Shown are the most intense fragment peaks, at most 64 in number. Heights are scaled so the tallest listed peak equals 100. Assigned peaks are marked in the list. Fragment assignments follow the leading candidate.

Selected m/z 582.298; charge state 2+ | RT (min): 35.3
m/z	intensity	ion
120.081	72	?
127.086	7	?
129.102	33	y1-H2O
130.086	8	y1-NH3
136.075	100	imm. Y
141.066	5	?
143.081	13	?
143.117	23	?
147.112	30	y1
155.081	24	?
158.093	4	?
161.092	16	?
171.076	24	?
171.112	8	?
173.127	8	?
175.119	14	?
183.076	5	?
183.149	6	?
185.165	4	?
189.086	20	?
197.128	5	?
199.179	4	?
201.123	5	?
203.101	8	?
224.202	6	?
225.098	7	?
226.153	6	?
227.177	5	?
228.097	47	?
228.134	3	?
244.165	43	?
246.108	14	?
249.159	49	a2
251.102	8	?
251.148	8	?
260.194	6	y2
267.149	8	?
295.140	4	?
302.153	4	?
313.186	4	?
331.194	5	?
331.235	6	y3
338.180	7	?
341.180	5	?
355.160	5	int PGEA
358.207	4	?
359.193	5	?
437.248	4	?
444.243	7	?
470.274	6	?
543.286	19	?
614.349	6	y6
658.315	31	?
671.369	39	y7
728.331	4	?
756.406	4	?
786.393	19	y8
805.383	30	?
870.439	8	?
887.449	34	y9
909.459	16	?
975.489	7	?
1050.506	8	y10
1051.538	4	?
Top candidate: IYTDGPGEALK
Est. probability: 0.99
Modified residues: none
Share of listed intensity explained: 36%
Cleavages seen: 8 of 10
Protein: ATP-dependent RNA helicase DDX3Y (Ddx3y, Q62095)

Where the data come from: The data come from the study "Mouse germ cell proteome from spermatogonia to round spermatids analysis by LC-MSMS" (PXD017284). Origin (species): Mus musculus. Recorded for this sample: material: male germ cells; fraction: fraction 5. Proteolysis was carried out with trypsin. Fragmentation by HCD; spectra measured on Q Exactive HF.